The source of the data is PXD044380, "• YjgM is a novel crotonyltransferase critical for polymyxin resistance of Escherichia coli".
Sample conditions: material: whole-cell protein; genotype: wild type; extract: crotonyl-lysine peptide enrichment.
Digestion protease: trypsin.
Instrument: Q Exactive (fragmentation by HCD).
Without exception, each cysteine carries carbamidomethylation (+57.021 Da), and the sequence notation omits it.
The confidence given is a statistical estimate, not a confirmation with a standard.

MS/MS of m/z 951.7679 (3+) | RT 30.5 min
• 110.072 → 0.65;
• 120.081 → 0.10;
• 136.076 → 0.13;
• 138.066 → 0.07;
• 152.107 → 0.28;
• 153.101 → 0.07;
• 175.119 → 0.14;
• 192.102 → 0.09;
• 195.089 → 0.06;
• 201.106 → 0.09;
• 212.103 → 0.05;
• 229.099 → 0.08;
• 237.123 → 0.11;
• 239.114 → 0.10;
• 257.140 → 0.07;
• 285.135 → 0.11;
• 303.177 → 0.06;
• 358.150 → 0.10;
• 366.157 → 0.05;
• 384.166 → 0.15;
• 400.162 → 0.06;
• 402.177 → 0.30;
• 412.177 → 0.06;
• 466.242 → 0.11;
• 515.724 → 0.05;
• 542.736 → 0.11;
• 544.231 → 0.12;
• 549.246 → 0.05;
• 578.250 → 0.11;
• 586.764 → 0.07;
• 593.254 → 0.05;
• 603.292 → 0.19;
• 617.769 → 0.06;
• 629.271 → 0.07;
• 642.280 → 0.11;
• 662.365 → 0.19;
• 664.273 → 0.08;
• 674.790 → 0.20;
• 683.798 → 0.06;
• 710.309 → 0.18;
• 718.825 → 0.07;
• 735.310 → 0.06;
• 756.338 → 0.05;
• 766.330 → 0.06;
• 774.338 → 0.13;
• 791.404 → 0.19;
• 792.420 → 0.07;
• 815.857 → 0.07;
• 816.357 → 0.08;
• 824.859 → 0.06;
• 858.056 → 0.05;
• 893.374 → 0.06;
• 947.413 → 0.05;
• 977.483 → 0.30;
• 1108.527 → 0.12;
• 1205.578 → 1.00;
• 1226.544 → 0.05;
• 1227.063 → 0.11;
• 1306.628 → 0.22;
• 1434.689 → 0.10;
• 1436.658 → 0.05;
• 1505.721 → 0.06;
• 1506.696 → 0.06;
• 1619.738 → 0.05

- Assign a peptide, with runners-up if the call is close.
  - YTHFDAGTHGFNAQTPMWEK(cr)YQR: very high, 99%

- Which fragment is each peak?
  1205.578 [y8] | 110.072 [imm(H)] | 402.177 [b3] | 977.483 [y6] | 1306.628 [y9] | 674.790 [b12++] | 791.404 [y5] | 603.292 [y8++] | 662.365 [y4] | 710.309 [b13++] | 384.166 [b3-H2O] | 175.119 [y1] | 136.076 [imm(Y)] | 774.338 [b14++] | 544.231 [b10++] | 1108.527 [y7] | 237.123 [a2] | 466.242 [y3] | 285.135 [HF internal] | 239.114 [TH internal] | 1434.689 [y10] | 120.081 [imm(F)] | 201.106 [PM-CO internal] | 229.099 [PM internal] | 816.357 [b15-H2O++ isotope] | 664.273 [b5] | 257.140 [HF-CO internal] | 815.857 [b15-H2O++] | 1505.721 [y11] | 303.177 [y2] | 400.162 [HFD internal] | 617.769 [b11++] | 735.310 [b6] | 824.859 [b15++] | 195.089 [HG internal] | 893.374 [b8] | 549.246 [b4] | 515.724 [b9++]

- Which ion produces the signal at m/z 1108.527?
  The peak at m/z 1108.527 is assigned to y7, which represents the last 7 residues (MWEKYQR), charge 1+.

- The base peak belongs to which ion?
  The ion y8 gives the peak at m/z 1205.578; it corresponds to the last 8 residues (PMWEKYQR), charge 1+.

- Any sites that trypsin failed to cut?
  Zero missed sites.